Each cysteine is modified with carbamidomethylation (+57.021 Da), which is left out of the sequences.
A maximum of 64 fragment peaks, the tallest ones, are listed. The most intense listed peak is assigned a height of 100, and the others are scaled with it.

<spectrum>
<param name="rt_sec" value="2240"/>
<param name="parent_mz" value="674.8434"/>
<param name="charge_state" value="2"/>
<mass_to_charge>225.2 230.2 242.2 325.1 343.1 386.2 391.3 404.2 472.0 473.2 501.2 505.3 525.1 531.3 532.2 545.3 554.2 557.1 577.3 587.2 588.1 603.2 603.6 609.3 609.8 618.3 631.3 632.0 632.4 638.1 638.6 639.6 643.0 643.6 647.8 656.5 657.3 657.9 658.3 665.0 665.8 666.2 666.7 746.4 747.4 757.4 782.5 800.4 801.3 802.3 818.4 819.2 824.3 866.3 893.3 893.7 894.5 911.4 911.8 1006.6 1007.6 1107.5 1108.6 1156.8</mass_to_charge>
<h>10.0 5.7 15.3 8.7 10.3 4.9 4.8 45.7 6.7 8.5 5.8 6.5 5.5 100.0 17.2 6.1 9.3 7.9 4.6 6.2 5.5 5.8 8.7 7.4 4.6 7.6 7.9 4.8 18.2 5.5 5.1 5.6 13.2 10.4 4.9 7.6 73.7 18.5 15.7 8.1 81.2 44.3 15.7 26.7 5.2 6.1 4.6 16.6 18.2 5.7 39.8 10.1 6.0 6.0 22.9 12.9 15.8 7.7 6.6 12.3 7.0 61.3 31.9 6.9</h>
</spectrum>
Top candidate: IQTLM(+15.99)NTPGTTR (confidence 99%)
Mods: oxidation on M5
Calculated monoisotopic mass: 1347.6816 Da
Precursor error: -7.0 ppm
Intensity explained: 53%
Source protein: K Homology domain-containing protein (AB1Y20_013767, A0AB34IGE5)
Position in protein: 161-172
Species: Prymnesium parvum
Observed mass: 1347.672 Da
Marked peaks: 225.2: b2-NH3, 242.2: b2, 325.1: b3-H2O, 343.1: b3, 531.3: y5, 532.2: y5 13C, 554.2: y10++, 632.4: y6, 665.8: precursor-H2O++, 746.4: y7, 747.4: y7 13C, 800.4: b7-H2O, 801.3: b7-NH3, 802.3: b7-NH3 13C, 818.4: b7, 819.2: b7 13C, 893.3: y8, 1006.6: y9, 1007.6: y9 13C, 1107.5: y10, 1108.6: y10 13C

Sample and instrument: Sample origin: Prymnesium parvum. Digestion enzyme: trypsin. Instrument = Orbitrap Fusion; fragmentation = CID. MS2 resolution: low (0.5 m/z tolerance).